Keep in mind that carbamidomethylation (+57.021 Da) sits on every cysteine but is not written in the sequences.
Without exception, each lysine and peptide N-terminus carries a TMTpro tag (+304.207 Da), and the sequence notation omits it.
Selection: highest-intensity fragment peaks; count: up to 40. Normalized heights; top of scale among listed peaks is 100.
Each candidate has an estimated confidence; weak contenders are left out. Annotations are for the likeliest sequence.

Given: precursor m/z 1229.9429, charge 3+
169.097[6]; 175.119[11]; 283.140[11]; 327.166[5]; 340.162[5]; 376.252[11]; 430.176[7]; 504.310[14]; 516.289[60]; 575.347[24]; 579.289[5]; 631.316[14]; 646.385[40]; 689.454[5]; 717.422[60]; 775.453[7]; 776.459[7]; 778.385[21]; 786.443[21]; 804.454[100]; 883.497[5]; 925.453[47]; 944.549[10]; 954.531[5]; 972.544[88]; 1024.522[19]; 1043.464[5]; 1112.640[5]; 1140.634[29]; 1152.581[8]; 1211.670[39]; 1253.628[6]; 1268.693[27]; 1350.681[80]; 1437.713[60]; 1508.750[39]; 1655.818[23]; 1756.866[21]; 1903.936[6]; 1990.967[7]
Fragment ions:
169.10 → PA internal
175.12 → y(1)
327.17 → PTQ internal
376.25 → b(1)
430.18 → P[Oxidation]GQM internal
504.31 → b(2)
516.29 → y(5)
575.35 → b(3)
631.32 → y(6)
646.39 → b(4)
717.42 → b(5)
776.46 → a(6)
778.39 → y(7)
786.44 → b(6)-H2O
804.45 → b(6)
883.50 → b(7)-H2O
925.45 → y(8)
944.55 → a(8)
954.53 → b(8)-H2O
972.54 → b(8)
1024.52 → y(9)
1112.64 → a(10)
1140.63 → b(10)
1152.58 → y(10)
1211.67 → b(11)
1253.63 → y(11)
1268.69 → b(12)
1350.68 → y(12)
1437.71 → y(13)
1508.75 → y(14)
1655.82 → y(15)
1756.87 → y(16)
1903.94 → y(17)
1990.97 → y(18)
Peptide call: AQAAASPAPAAGP[Oxidation]GQMSFTFASPTQVFFDGANVR [0.70] or AQAAASPAPAAGPGQM[Oxidation]SFTFASPTQVFFDGANVR [0.25]
Positional isomers that this scan does not fully resolve.
Observed mass: 3686.807 Da

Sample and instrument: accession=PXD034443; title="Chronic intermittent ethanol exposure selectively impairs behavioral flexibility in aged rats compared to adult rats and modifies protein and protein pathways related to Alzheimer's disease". This one is from Rattus norvegicus. The protease used was trypsin. The instrument was Q Exactive HF.